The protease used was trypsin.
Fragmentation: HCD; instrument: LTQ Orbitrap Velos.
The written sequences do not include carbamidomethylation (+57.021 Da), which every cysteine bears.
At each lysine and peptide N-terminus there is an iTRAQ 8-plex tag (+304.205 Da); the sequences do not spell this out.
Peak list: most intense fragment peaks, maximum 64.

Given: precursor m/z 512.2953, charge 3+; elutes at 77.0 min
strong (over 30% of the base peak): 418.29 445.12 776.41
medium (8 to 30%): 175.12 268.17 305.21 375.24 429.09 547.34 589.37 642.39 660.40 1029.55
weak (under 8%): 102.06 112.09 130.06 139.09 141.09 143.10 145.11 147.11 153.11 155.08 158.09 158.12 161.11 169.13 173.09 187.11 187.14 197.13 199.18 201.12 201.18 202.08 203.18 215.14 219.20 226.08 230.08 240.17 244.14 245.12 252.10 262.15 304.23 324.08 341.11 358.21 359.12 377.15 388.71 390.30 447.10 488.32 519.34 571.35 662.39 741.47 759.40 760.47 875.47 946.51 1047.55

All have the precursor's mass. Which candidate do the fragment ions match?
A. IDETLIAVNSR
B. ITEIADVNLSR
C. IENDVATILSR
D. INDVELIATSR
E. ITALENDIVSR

(C)
Matched b and y ions: 4 for A, 5 for B, 12 for C, 6 for D and 4 for E.

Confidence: very strong, 99%
Ion assignments: 102.06 imm(E), 112.09 imm(R-NH3), 155.08 AT-H2O internal, 158.09 y1-NH3, 173.09 AT internal, 175.12 y1, 187.14 TI-CO internal, 197.13 TI-H2O internal, 201.12 LS internal, 202.08 ND-CO internal, 215.14 TI internal, 230.08 ND internal, 244.14 y2-H2O, 245.12 y2-NH3, 262.15 y2, 305.21 tag ion, 341.11 END-H2O internal, 358.21 y3-NH3, 359.12 END internal, 375.24 y3, 390.30 a1, 418.29 b1, 488.32 y4, 519.34 a2, 547.34 b2, 571.35 y5-H2O, 589.37 y5, 642.39 y6-H2O, 660.40 y6, 741.47 y7-H2O, 776.41 b4, 875.47 b5, 946.51 b6, 1029.55 b7-H2O, 1047.55 b7